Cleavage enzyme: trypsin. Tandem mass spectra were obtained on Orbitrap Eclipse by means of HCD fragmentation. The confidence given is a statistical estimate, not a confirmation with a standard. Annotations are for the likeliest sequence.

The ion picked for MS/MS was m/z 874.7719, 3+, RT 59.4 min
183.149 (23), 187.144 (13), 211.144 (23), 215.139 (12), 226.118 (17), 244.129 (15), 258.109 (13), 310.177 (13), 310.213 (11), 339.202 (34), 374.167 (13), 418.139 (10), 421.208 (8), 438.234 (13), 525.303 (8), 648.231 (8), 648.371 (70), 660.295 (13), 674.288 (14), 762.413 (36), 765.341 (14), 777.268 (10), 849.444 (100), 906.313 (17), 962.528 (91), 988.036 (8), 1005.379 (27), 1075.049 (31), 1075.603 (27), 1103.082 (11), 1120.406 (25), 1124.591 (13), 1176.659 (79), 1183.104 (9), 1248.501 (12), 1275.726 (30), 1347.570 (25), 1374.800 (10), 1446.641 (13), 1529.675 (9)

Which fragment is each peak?
310.177 = y2; 438.234 = y3; 648.371 = y5; 762.413 = y6; 849.444 = y7; 962.528 = y8; 1075.603 = y9; 1176.659 = y10; 1275.726 = y11; 1374.800 = y12; 988.036 = y17++; 1103.082 = y19++; 1183.104 = y20++; 258.109 = b3; 418.139 = b4; 648.231 = b6; 777.268 = b7; 906.313 = b8; 1005.379 = b9; 1120.406 = b10; 1248.501 = b11; 1347.570 = b12; 674.288 = b12++; 1446.641 = b13; 421.208 = y3-NH3; 1529.675 = b14-H2O; 765.341 = b14-H2O++; 183.149 = internal PL-CO; 187.144 = internal TI-CO; 211.144 = internal PL; 215.139 = internal TI; 244.129 = internal DK; 339.202 = internal PLQ

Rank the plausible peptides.
AGEC(cam)TEEEVDKVVTIISNPLQYK [0.99]

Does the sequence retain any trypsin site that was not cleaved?
Cleavage did not occur after K11; the total is 1.

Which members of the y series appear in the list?
y2, y3, y5, y6, y7, y8, y9, y10, y11, y12, y17, y19 and y20.